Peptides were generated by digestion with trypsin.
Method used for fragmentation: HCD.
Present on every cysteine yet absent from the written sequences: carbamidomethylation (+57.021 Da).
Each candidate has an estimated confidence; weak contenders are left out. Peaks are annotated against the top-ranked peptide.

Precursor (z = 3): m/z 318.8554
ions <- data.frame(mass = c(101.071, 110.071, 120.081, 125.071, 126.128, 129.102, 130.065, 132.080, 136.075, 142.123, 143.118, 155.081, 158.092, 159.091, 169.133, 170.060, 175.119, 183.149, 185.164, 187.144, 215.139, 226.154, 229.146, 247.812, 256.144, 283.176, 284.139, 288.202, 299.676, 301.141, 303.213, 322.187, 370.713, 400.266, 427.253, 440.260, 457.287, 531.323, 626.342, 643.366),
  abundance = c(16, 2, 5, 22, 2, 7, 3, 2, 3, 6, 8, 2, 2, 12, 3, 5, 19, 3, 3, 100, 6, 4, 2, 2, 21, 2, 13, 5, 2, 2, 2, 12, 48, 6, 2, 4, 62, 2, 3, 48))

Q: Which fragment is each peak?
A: 155.081 GP internal | 158.092 y1-NH3 | 159.091 imm. W | 175.119 y1 | 187.144 a2 | 215.139 b2 | 226.154 PK internal | 229.146 y4^2 | 256.144 PW-CO internal | 283.176 GPK internal | 284.139 PW internal | 303.213 y2 | 322.187 y5^2 | 370.713 y6^2 | 400.266 y3 | 427.253 y7^2 | 440.260 y4-NH3 | 457.287 y4 | 626.342 y5-NH3 | 643.366 y5

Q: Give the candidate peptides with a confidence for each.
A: {"TLPWGPKR": 0.99}

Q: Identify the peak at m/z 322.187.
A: The peak at m/z 322.187 is assigned to y5^2, which represents the last 5 residues (WGPKR), charge 2+.